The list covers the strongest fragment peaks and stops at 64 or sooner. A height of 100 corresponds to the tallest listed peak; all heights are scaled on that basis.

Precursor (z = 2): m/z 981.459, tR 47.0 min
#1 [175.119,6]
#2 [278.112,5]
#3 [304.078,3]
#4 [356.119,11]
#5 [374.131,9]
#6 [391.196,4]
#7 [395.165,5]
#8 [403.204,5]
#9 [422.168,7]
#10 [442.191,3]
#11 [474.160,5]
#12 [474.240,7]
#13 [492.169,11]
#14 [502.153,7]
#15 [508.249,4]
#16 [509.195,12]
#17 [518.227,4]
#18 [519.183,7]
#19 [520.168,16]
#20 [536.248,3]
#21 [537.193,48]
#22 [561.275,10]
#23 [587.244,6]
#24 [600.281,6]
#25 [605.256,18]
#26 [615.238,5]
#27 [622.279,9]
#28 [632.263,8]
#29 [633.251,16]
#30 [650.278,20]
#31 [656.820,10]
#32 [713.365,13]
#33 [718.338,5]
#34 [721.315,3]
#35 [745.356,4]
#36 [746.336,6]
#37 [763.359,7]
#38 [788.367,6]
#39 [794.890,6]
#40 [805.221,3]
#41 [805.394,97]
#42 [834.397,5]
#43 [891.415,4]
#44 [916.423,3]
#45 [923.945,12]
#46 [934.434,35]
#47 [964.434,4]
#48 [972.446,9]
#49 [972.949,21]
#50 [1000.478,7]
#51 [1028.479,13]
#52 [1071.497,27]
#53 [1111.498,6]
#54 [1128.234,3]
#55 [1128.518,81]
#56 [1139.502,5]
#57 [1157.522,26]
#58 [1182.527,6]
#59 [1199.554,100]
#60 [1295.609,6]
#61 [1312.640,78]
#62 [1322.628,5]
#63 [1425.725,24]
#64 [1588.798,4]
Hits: {"DGSNYIIAGHEPFSANNR": 0.99}
Modified residues: none; Matched intensity: 90%; Cleavages seen: 13 of 17; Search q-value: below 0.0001; Measured neutral mass: 1960.903 Da; Residues the ladder does not order: G2-N4, P12-F13
Annotated peaks: 1199.554 y11 | 805.394 y7 | 1128.518 y10 | 1312.640 y12 | 537.193 b5 | 934.434 y8 | 1071.497 y9 | 1157.522 b11 | 1425.725 y13 | 972.949 p-NH3++ | 650.278 b6 | 520.168 b5-NH3 | 633.251 b6-NH3 | 713.365 y13++ | 1028.479 b10 | 923.945 y17++ | 509.195 a5 | 356.119 b4-H2O | 656.820 y12++ | 561.275 y5 | 374.131 b4 | 622.279 a6 | 972.446 p-H2O++ | 632.263 b6-H2O | 422.168 int(GSNY) | 519.183 b5-H2O | 763.359 b7 | 1000.478 a10 | 474.240 y4 | 1182.527 y11-NH3 | 794.890 y14++ | 600.281 y11++ | 175.119 y1 | 1295.609 y12-NH3 | 746.336 b7-NH3 | 1111.498 y10-NH3 | 788.367 y7-NH3 | 395.165 int(AGHE) | 1139.502 b11-H2O | 403.204 y3 | 834.397 b8 | 278.112 int(NY) | 891.415 b9 | 391.196 int(NYI) | 745.356 b7-H2O | 1588.798 y14 | 916.423 y8-H2O | 536.248 y9++

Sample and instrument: This sample is of Maribacter sp. MAR_2009_72 origin. Recorded for this sample: strain: MAR_2009_72 (DSM 29384); material: cells; medium: HaHa_100V with 0.3 g/L casamino acids; treatment: galactose; dose: 2 g/L; time: harvest at OD600 0.25. enzyme=trypsin. Spectra were acquired by HCD fragmentation; the instrument was Q Exactive HF.